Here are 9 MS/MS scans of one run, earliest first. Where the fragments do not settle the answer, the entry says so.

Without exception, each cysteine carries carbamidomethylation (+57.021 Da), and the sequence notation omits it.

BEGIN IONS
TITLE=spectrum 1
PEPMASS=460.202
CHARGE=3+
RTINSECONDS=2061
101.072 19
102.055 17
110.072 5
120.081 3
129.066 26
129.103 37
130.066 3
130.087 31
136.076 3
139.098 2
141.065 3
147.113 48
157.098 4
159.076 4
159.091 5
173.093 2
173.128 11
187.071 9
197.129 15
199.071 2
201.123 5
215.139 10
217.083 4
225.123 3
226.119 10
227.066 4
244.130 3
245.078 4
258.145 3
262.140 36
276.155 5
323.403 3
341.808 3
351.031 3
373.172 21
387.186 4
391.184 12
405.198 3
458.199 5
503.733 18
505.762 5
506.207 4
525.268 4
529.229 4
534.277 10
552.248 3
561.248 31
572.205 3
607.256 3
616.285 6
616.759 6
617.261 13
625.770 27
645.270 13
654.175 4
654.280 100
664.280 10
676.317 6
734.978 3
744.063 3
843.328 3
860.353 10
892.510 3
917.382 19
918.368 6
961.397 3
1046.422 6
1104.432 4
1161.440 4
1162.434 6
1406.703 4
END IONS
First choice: AGEN(+0.98)RWGTDEDK
Assignment confidence: very strong, 99%
Explained peaks:
m/z 101.07: a2
m/z 102.06: immonium E
m/z 129.07: b2
m/z 129.10: y1-H2O
m/z 130.09: y1-NH3
m/z 141.07: int(GT-H2O)
m/z 147.11: y1
m/z 159.08: int(GT)
m/z 159.09: immonium W
m/z 187.07: int(GE)
m/z 199.07: int(TD-H2O)
m/z 217.08: int(TD)
m/z 227.07: int(EN(+0.98)-H2O)
m/z 244.13: y2-H2O
m/z 245.08: int(EN(+0.98))
m/z 262.14: y2
m/z 373.17: y3-H2O
m/z 391.18: y3
m/z 458.20: int(GEN(+0.98)R)
m/z 503.73: y8++
m/z 506.21: y4
m/z 552.25: y9-H2O++
m/z 561.25: y9++
m/z 607.26: y5
m/z 616.76: y10-H2O++
m/z 617.26: y10-NH3++
m/z 625.77: y10++
m/z 645.27: y11-H2O++
m/z 654.28: y11++
m/z 664.28: y6

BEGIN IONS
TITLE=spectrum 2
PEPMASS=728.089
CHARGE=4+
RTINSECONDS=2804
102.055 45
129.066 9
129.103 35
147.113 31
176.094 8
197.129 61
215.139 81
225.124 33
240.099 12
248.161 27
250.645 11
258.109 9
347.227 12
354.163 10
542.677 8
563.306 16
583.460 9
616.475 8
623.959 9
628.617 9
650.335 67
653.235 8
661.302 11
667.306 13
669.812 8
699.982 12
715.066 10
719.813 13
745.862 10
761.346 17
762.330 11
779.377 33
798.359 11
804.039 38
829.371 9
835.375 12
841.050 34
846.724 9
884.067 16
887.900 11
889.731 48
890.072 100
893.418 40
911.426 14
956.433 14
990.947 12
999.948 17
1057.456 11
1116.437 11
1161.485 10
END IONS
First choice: ELEQEEEERKREENTSNESTDVTK
Assignment confidence: strong, 90%
Explained peaks:
m/z 102.06: a1
m/z 129.10: y1-H2O
m/z 147.11: y1
m/z 215.14: a2
m/z 225.12: b2-H2O
m/z 240.10: int(EQ-H2O)
m/z 248.16: y2
m/z 258.11: int(EQ)
m/z 347.23: y3
m/z 354.16: b3-H2O
m/z 563.31: y5
m/z 650.34: y6
m/z 779.38: y7
m/z 804.04: y20+++
m/z 846.72: y21+++
m/z 889.73: y22+++
m/z 890.07: y22+++ 13C
m/z 893.42: y8
m/z 956.43: b15-H2O++
m/z 999.95: b16-H2O++
m/z 1057.46: b17-NH3++

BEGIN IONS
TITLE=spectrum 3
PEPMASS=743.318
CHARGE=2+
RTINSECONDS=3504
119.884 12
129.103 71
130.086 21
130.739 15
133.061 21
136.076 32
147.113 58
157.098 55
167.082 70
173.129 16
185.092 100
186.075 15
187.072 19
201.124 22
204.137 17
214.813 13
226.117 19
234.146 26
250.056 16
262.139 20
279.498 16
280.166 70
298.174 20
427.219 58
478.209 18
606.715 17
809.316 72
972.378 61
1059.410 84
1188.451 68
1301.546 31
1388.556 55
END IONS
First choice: PSIESYSEDDESK
Assignment confidence: very strong, 99%
Explained peaks:
m/z 129.10: y1-H2O
m/z 130.09: y1-NH3
m/z 136.08: immonium Y
m/z 147.11: y1
m/z 157.10: a2
m/z 167.08: b2-H2O
m/z 173.13: int(SI-CO)
m/z 185.09: b2
m/z 201.12: int(SI)
m/z 234.15: y2
m/z 280.17: b3-H2O
m/z 298.17: b3
m/z 427.22: b4
m/z 478.21: y4
m/z 809.32: y7
m/z 972.38: y8
m/z 1059.41: y9
m/z 1188.45: y10
m/z 1301.55: y11
m/z 1388.56: y12

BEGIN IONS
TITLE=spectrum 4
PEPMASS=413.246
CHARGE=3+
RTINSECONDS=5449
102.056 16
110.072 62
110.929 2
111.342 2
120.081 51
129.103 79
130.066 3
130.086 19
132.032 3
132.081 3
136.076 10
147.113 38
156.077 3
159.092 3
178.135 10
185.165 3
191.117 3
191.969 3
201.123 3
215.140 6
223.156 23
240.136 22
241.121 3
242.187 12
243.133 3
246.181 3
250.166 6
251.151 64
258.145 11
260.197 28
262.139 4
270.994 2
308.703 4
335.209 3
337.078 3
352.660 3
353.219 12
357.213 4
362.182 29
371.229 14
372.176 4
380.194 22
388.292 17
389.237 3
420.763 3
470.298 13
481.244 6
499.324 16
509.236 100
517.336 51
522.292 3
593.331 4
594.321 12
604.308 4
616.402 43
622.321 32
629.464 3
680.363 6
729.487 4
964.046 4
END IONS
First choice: HLEEIVEKLK
Assignment confidence: very strong, 99%
Explained peaks:
m/z 102.06: immonium E
m/z 110.07: immonium H
m/z 129.10: y1-H2O
m/z 130.09: y1-NH3
m/z 147.11: y1
m/z 215.14: int(LE-CO)
m/z 223.16: a2
m/z 240.14: int(EK-H2O)
m/z 242.19: y2-H2O
m/z 243.13: int(LE)
m/z 250.17: y4-H2O++
m/z 251.15: b2
m/z 258.15: int(EK)
m/z 260.20: y2
m/z 308.70: y5++
m/z 353.22: int(EKL-H2O)
m/z 357.21: int(VEK)
m/z 362.18: b3-H2O
m/z 371.23: int(EKL)
m/z 372.18: int(LEE)
m/z 380.19: b3
m/z 388.29: y3
m/z 420.76: y7-H2O++
m/z 470.30: int(IVEK)
m/z 481.24: a4
m/z 499.32: y4-H2O
m/z 509.24: b4
m/z 517.34: y4
m/z 604.31: b5-H2O
m/z 616.40: y5
m/z 622.32: b5
m/z 729.49: y6

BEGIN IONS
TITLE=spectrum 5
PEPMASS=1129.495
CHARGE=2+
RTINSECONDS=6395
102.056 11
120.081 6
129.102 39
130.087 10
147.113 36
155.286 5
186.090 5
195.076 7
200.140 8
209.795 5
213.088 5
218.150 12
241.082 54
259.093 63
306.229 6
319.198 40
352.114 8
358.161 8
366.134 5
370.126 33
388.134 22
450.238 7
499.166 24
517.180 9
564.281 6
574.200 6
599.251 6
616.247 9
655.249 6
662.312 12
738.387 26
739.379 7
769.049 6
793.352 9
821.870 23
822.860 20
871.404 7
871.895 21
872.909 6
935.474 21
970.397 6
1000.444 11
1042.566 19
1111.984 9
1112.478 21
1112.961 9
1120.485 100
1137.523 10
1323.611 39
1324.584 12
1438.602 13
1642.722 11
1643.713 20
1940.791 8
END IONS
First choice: EEEEVGFDWSDRNTNMTAK
Assignment confidence: very strong, 99%
Explained peaks:
m/z 102.06: a1
m/z 120.08: immonium F
m/z 129.10: y1-H2O
m/z 130.09: y1-NH3
m/z 147.11: y1
m/z 200.14: y2-H2O
m/z 218.15: y2
m/z 241.08: b2-H2O
m/z 259.09: b2
m/z 319.20: y3
m/z 358.16: int(EEV)
m/z 370.13: b3-H2O
m/z 388.13: b3
m/z 450.24: y4
m/z 499.17: b4-H2O
m/z 517.18: b4
m/z 564.28: y5
m/z 616.25: b5
m/z 655.25: b6-H2O
m/z 662.31: y11++
m/z 793.35: y13++
m/z 821.87: y14++
m/z 871.40: y15++
m/z 935.47: y8
m/z 970.40: b16++
m/z 1000.44: y17++
m/z 1120.49: p-H2O++
m/z 1137.52: y10
m/z 1323.61: y11
m/z 1642.72: y14
m/z 1643.71: y14 13C

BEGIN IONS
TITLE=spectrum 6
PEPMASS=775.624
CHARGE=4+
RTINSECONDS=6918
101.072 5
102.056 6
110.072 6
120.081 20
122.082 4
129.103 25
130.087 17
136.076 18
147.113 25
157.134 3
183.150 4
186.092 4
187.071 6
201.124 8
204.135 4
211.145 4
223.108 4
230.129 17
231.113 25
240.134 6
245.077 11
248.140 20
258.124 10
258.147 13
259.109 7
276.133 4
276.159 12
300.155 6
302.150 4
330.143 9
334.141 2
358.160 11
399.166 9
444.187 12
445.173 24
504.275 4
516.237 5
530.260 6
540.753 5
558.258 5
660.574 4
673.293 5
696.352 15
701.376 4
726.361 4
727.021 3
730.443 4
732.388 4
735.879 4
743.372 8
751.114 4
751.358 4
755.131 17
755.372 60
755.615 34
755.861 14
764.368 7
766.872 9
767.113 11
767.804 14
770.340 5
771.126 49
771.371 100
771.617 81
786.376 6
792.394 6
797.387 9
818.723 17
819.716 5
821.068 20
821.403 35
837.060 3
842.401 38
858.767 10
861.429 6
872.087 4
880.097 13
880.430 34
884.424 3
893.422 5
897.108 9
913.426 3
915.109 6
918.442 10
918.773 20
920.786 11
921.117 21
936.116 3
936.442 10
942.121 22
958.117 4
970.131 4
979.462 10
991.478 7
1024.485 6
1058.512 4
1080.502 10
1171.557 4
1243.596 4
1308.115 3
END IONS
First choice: QFADIAYNYRHGQPIPRVEYM(+15.99)EEEK
Assignment confidence: strong, 90%
Explained peaks:
m/z 101.07: a1
m/z 102.06: immonium E
m/z 110.07: immonium H
m/z 120.08: immonium F
m/z 129.10: y1-H2O
m/z 130.09: y1-NH3
m/z 136.08: immonium Y
m/z 147.11: y1
m/z 248.14: a2
m/z 258.12: b2-H2O
m/z 258.15: y2-H2O
m/z 259.11: b2-NH3
m/z 276.13: b2
m/z 276.16: y2
m/z 300.16: int(ADI)
m/z 330.14: b3-NH3
m/z 334.14: int(FAD)
m/z 444.19: b4-H2O
m/z 445.17: b4-NH3
m/z 516.24: y4-H2O
m/z 558.26: b5-NH3
m/z 726.36: y17+++
m/z 764.37: y18+++
m/z 771.13: p-H2O++++
m/z 771.37: p-NH3++++
m/z 771.62: p-NH3++++ 13C
m/z 818.72: y19+++
m/z 842.40: y20+++
m/z 880.10: y21+++
m/z 880.43: y21+++ 13C
m/z 918.44: y22+++
m/z 918.77: y22+++ 13C
m/z 942.12: b23+++
m/z 1080.50: y17-NH3++

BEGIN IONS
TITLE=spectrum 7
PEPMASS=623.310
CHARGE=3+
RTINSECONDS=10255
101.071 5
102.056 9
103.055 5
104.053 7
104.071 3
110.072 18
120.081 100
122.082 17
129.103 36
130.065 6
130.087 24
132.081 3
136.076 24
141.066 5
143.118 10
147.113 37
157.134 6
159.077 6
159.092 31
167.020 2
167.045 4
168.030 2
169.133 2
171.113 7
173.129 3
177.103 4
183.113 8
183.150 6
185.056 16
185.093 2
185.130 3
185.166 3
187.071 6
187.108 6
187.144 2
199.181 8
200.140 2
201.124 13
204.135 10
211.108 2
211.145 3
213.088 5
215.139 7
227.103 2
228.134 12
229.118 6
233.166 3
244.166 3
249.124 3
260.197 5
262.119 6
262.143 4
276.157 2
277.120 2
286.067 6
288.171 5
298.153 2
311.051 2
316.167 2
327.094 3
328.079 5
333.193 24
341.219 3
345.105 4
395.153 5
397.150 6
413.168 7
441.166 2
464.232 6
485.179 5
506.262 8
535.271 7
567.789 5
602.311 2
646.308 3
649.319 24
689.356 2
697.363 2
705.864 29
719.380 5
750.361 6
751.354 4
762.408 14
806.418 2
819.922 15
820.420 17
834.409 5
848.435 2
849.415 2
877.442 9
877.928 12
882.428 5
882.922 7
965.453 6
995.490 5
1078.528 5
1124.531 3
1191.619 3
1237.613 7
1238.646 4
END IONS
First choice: NN(+0.98)DLLYRDLSQAMWK
Assignment confidence: moderate, 80%
Not ruled out: N(+0.98)NDLLYRDLSQAMWK - very weak, 15%
Localization is not certain.
Explained peaks under the best match:
m/z 101.07: immonium Q
m/z 104.05: immonium M
m/z 129.10: y1-H2O
m/z 130.09: y1-NH3
m/z 136.08: immonium Y
m/z 147.11: y1
m/z 159.09: immonium W
m/z 316.17: y2-NH3
m/z 327.09: b3-H2O
m/z 328.08: b3-NH3
m/z 333.19: y2
m/z 345.11: b3
m/z 441.17: b4-NH3
m/z 464.23: y3
m/z 535.27: y4
m/z 567.79: y9++
m/z 646.31: y5-NH3
m/z 649.32: y10++
m/z 705.86: y11++
m/z 750.36: y6
m/z 762.41: y12++
m/z 819.92: y13++
m/z 820.42: y13++ 13C
m/z 877.44: y14++

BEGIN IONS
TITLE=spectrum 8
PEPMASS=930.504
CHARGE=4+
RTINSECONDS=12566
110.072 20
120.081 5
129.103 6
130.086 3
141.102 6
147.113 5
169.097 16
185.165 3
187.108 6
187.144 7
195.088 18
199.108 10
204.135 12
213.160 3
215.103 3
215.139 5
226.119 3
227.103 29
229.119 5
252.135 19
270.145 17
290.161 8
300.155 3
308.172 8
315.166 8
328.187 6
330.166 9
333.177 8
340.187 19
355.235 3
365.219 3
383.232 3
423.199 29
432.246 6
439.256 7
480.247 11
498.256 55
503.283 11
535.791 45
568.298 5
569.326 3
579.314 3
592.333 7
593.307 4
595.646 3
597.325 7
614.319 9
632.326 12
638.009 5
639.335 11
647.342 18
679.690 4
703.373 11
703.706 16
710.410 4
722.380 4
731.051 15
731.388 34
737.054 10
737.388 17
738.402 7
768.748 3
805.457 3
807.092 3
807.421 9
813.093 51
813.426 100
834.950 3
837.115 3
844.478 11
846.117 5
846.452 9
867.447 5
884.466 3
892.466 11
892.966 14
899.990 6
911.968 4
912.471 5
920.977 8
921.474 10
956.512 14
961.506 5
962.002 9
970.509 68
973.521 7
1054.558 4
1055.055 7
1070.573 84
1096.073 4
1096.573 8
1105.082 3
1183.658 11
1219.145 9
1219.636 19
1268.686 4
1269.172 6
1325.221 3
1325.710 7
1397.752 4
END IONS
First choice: HGLN(+0.98)GILVSNHGARQLDGVPATIDVLPEIVEAVEGK
Assignment confidence: very strong, 99%
Explained peaks:
m/z 110.07: immonium H
m/z 129.10: y1-H2O
m/z 130.09: y1-NH3
m/z 141.10: int(PA-CO)
m/z 147.11: y1
m/z 169.10: int(PA)
m/z 185.17: int(LV-CO)
m/z 187.11: y2-NH3
m/z 187.14: int(TI-CO)
m/z 195.09: b2
m/z 199.11: int(PE-CO)
m/z 204.14: y2
m/z 213.16: int(LV)
m/z 215.10: int(DV)
m/z 215.14: int(TI)
m/z 227.10: int(PE)
m/z 229.12: int(LN(+0.98))
m/z 252.14: int(PAT-H2O)
m/z 270.15: int(PAT)
m/z 290.16: b3-H2O
m/z 300.16: int(VEA)
m/z 308.17: b3
m/z 315.17: y3-H2O
m/z 328.19: int(IDV)
m/z 330.17: int(TID)
m/z 333.18: y3
m/z 340.19: int(LPE)
m/z 383.23: int(PATI)
m/z 423.20: b4
m/z 432.25: y4
m/z 439.26: int(VLPE)
m/z 498.26: int(PATID)
m/z 503.28: y5
m/z 535.79: y10++
m/z 568.30: int(PEIVE)
m/z 592.33: y11++
m/z 593.31: b6
m/z 597.33: int(PATIDV)
m/z 614.32: b18+++
m/z 632.33: y6
m/z 639.34: int(PEIVEA)
m/z 647.34: b19+++
m/z 679.69: b20+++
m/z 703.37: b21+++
m/z 703.71: b21+++ 13C
m/z 731.39: y7
m/z 737.05: b22+++
m/z 737.39: b22+++ 13C
m/z 805.46: b8
m/z 813.09: b24+++
m/z 813.43: b24+++ 13C
m/z 834.95: b16++
m/z 844.48: y8
m/z 846.12: b25+++
m/z 846.45: b25+++ 13C
m/z 892.47: b17++
m/z 892.97: b17++ 13C
m/z 911.97: b18-H2O++
m/z 912.47: b18-NH3++
m/z 920.98: b18++
m/z 921.47: b18++ 13C
m/z 961.51: b19-H2O++
m/z 962.00: b19-NH3++
m/z 970.51: b19++
m/z 973.52: y9
m/z 1054.56: b21++
m/z 1055.06: b21++ 13C
m/z 1070.57: y10
m/z 1096.07: b22-H2O++
m/z 1096.57: b22-H2O++ 13C
m/z 1105.08: b22++
m/z 1183.66: y11
m/z 1219.15: b24++
m/z 1219.64: b24++ 13C
m/z 1325.22: b26++
m/z 1397.75: y13

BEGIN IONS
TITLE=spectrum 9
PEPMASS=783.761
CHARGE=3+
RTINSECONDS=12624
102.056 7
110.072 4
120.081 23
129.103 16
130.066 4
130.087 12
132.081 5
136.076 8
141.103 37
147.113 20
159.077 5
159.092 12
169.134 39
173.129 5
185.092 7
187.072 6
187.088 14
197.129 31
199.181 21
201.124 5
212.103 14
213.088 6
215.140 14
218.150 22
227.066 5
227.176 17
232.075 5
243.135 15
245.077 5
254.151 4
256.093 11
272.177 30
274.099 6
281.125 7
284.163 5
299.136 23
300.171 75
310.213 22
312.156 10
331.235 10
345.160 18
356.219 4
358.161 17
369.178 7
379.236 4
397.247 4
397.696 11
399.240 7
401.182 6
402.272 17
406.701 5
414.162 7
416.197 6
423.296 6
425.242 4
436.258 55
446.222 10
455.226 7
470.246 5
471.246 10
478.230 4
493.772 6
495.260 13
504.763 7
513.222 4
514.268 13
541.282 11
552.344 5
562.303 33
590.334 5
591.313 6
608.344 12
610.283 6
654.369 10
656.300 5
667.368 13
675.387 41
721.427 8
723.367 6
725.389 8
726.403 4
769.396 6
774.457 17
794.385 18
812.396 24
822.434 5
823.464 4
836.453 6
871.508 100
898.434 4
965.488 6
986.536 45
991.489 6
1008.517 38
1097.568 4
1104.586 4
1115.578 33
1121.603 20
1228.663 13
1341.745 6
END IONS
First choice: LWVDPNSPVLLEDPVLCALAK
Assignment confidence: very strong, 99%
Explained peaks:
m/z 102.06: immonium E
m/z 129.10: y1-H2O
m/z 130.09: y1-NH3
m/z 147.11: y1
m/z 159.09: immonium W
m/z 169.13: int(PV-CO)
m/z 185.09: int(SP)
m/z 197.13: int(PV)
m/z 199.18: int(LL-CO)
m/z 201.12: y2-NH3
m/z 212.10: int(PN)
m/z 213.09: int(DP)
m/z 215.14: int(LE-CO)
m/z 218.15: y2
m/z 227.07: int(ED-H2O)
m/z 227.18: int(LL)
m/z 232.08: int(CA)
m/z 243.14: int(LE)
m/z 245.08: int(ED)
m/z 272.18: a2
m/z 281.13: int(PNS-H2O)
m/z 284.16: int(SPV)
m/z 299.14: int(PNS)
m/z 300.17: b2
m/z 310.21: int(PVL)
m/z 312.16: int(VDP)
m/z 331.24: y3
m/z 345.16: int(LCA)
m/z 356.22: int(LLE)
m/z 358.16: int(LED)
m/z 397.25: int(SPVL)
m/z 399.24: b3
m/z 401.18: int(WVD)
m/z 402.27: y4
m/z 414.16: int(DPNS)
m/z 416.20: int(CALA)
m/z 423.30: int(PVLL)
m/z 425.24: int(DPVL)
m/z 436.26: y8++
m/z 470.25: int(PVLC)
m/z 471.25: int(LLED)
m/z 493.77: y9++
m/z 495.26: int(PNSPV)
m/z 514.27: b4
m/z 541.28: int(PVLCA)
m/z 552.34: int(PVLLE)
m/z 562.30: y5
m/z 608.34: int(PNSPVL)
m/z 654.37: int(PVLCAL)
m/z 667.37: int(PVLLED)
m/z 675.39: y6
m/z 774.46: y7
m/z 794.39: b7-H2O
m/z 812.40: b7
m/z 871.51: y8
m/z 986.54: y9
m/z 991.49: b9-NH3
m/z 1008.52: b9
m/z 1097.57: y10-H2O
m/z 1115.58: y10
m/z 1121.60: b10
m/z 1228.66: y11
m/z 1341.75: y12

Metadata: Sample from Homo sapiens. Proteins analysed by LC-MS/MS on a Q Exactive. Digested with trypsin. Which fragmentation method? HCD.